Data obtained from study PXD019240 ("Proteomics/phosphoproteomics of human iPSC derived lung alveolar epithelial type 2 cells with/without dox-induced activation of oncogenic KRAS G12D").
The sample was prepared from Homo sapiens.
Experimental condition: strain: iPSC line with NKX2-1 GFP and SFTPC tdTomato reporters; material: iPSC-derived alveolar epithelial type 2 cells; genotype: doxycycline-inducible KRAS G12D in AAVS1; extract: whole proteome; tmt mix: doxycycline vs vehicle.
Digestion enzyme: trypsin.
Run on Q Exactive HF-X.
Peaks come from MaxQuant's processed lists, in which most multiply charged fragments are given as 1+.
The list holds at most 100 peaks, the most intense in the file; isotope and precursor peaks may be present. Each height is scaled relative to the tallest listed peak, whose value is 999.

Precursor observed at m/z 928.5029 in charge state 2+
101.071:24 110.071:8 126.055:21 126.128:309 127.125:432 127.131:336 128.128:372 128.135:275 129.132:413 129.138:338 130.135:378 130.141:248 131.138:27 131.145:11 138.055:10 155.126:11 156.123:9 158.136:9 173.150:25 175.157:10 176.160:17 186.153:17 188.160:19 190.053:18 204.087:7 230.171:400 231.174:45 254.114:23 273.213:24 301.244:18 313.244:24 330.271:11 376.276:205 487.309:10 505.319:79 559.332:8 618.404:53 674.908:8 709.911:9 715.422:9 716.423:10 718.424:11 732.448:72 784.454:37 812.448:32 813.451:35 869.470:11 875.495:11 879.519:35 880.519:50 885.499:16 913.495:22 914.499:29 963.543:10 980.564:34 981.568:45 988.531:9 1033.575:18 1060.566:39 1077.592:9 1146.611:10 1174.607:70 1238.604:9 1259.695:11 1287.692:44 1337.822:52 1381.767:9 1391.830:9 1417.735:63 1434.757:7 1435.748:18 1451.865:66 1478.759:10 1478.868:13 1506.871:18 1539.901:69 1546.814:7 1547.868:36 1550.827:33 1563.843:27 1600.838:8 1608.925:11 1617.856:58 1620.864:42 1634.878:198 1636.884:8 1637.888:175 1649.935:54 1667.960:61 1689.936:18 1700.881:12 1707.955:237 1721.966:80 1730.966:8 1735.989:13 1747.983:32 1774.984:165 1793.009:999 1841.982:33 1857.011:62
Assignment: (+42.01)-M(+15.99)QSNK(+229.16)TFNLEK(+229.16)
Estimated confidence: almost certain
Modifications: acetylation on the N-terminus, oxidation on M1, a TMT 6/10/11-plex tag on K5 and a TMT 6/10/11-plex tag on K11
Elemental formula: C75[13C]8H136N18[15N]2O25S
Error: -0.2 ppm
Bonds covered: 9 of 10
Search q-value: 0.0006
Organism: Homo sapiens
Precursor neutral mass: 1854.991 Da
Residues the ladder does not order: Q2-S3
Fragment matches: 376.28 -> y1 +K(+229.16); 505.32 -> y2 +E; 618.40 -> y3 +L; 732.45 -> y4 +N; 879.52 -> y5 +F; 980.56 -> y6 +T; 1337.82 -> y7 +K(+229.16); 1451.87 -> y8 +N; 190.05 -> b1 +(+42.01)-M(+15.99); 1238.60 -> b8; 487.31 -> y2-H2O; 715.42 -> y4-NH3; 963.54 -> y6-NH3; 1649.94 -> y10-NH3; 254.11 -> b2-CH4SO; 812.45 -> b5-CH4SO; 913.50 -> b6-CH4SO; 1060.57 -> b7-CH4SO; 1174.61 -> b8-CH4SO; 1287.69 -> b9-CH4SO; 101.07 -> imm(Q); 230.17 -> intact tag; 126.13 -> tag reporter; 127.13 -> tag reporter; 127.13 -> tag reporter; 128.13 -> tag reporter; 128.14 -> tag reporter; 129.13 -> tag reporter; 129.14 -> tag reporter; 130.14 -> tag reporter; 130.14 -> tag reporter; 131.14 -> tag reporter; 131.15 -> tag reporter; 231.17 -> intact tag isotope